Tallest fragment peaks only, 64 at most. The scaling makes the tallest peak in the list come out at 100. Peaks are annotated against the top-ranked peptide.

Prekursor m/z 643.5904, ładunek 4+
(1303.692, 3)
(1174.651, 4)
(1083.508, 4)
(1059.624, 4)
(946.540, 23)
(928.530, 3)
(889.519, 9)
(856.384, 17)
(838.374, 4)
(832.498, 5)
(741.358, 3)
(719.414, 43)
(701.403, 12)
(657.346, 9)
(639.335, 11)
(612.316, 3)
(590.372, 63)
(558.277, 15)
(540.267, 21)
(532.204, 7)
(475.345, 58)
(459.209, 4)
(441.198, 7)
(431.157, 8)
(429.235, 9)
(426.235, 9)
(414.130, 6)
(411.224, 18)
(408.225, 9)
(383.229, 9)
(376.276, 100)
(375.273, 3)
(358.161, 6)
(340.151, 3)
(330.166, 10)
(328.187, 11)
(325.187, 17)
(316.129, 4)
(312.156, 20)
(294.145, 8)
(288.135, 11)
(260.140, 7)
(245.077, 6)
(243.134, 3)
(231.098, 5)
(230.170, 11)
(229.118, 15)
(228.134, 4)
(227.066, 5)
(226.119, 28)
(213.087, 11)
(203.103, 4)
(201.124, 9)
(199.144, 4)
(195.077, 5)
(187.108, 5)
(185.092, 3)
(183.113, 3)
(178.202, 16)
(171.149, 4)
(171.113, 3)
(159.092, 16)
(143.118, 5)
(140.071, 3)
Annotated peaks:
376.276: y(1) +K[+229.1629]
475.345: y(2) +V
590.372: y(3) +D
719.414: y(4) +E
832.498: y(5) +L
889.519: y(6) +G
946.540: y(7) +G
1059.624: y(8) +I
1174.651: y(9) +D
1303.692: y(10) +E
231.098: b(2) +ET
330.166: b(3) +V
429.235: b(4) +V
558.277: b(5) +E
657.346: b(6) +V
701.403: y(4)-H2O
928.530: y(7)-H2O
213.087: b(2)-H2O
312.156: b(3)-H2O
411.224: b(4)-H2O
540.267: b(5)-H2O
203.103: a(2)
639.335: prec-NH3 4+
143.118: int(IG-CO)
171.113: int(IG)
171.149: int(VV-CO)
183.113: int(TV-H2O)
199.144: int(VV)
201.124: int(TV)
226.119: int(PQ)
227.066: int(ED-H2O)
228.134: int(QV)
229.118: int(VE)
243.134: int(LE)
245.077: int(ED)
260.140: int(TW-CO)
288.135: int(TW)
316.129: int(WE)
325.187: int(VPQ)
328.187: int(VVE)
340.151: int(EDI-H2O)
358.161: int(EDI)
426.235: int(PQVT)
431.157: int(WED)
532.204: int(TWED)
612.316: int(PQVTW)
741.358: int(PQVTWE)
159.092: immonium W
230.170: whole tag
Top hit: ETVVEVPQVTWEDIGGLEDVK[+229.1629]
Chance of being right: 0.99
Lower-ranked matches: -
Calculated monoisotopic mass: 2570.3319 Da | Bond coverage: 15 of 20 | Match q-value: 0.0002 | Organism: Mus musculus | Precursor neutral mass: 2570.332 Da

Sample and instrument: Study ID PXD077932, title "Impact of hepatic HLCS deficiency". Organism of origin: Mus musculus. Conditions of this sample: run type: fraction series; material: liver; genotype: Hlcs floxed; time: 24 h fasted; tmt mix: eGFP-injected control and iCre-injected Hlcs liver knockout; fraction: 18. The peptides result from digestion with trypsin. The mass spectrometer used was Orbitrap Fusion Lumos, with HCD as the fragmentation method.